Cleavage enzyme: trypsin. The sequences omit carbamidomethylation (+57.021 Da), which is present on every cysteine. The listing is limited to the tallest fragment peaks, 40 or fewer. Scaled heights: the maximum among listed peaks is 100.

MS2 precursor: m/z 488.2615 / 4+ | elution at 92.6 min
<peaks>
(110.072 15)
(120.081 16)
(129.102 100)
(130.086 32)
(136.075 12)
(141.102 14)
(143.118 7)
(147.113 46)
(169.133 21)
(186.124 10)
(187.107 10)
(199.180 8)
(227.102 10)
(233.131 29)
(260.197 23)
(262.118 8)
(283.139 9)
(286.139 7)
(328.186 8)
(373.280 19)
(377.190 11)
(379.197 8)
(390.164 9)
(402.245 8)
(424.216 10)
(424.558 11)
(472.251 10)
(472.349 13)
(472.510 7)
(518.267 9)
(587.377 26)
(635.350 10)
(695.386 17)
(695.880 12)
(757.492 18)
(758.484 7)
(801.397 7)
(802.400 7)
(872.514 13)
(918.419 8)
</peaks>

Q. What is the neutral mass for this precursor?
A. 1949.017 Da, found by subtracting 1.00728 from the m/z and multiplying the difference by 4.

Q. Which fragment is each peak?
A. y1 = 147.113 | y2 = 260.197 | y3 = 373.280 | y4 = 472.349 | y5 = 587.377 | y7 = 757.492 | y8 = 872.514 | y12^2 = 695.386 | y1-H2O = 129.102 | y1-NH3 = 130.086 | a2 = 233.131 | int IDG = 286.139 | int LDV = 328.186 | int PEY = 390.164 | imm(Y) = 136.075

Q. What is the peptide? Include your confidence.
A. M[+15.9949]IDGKPEYKN[+0.9840]GLDVLLK
Chance of being right: 0.98